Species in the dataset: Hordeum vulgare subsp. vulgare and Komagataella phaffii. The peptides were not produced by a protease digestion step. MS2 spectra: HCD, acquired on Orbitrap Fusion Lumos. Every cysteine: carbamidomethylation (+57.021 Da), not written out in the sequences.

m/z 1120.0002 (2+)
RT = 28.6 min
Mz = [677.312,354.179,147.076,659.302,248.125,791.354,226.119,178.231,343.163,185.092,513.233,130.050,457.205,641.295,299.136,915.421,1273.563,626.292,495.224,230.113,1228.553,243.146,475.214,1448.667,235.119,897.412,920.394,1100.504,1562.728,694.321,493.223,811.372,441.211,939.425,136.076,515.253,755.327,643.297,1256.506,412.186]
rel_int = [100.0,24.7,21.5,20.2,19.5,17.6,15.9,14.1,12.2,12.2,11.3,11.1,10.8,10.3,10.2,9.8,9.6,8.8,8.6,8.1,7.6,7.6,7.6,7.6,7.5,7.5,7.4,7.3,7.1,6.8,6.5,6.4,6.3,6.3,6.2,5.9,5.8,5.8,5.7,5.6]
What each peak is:
147.076  y1+ +Q
248.125  y2+ +T
493.223  y5+ +GTS
677.312  y7+ +PS
791.354  y8+ +N
515.253  b5+
643.297  b6+ +Q
915.421  b9+ +SGQ
1100.504  b11+ +GQ
1228.553  b12+ +Q
1448.667  b14+ +GY
130.050  y1-NH3+
230.113  y2-H2O+
475.214  y5-H2O+
659.302  y7-H2O+
185.092  b2-H2O+
897.412  b9-H2O+
226.119  PQ internal
299.136  NPS internal
343.163  PSGT internal
354.179  PQQ internal
441.211  SPQQ internal
626.292  PQQSGQ internal
136.076  Y immonium
Best match: TTSPQQSGQGQQGYNPSGTSTQ 90%
PTMs: none
Mass error: +3.3 ppm
Precursor neutral mass: 2237.986 Da
Order not fixed by the main ion series: T1-Q5, S7-Q9, G10-Q11, G13-Y14, P16-S17, G18-S20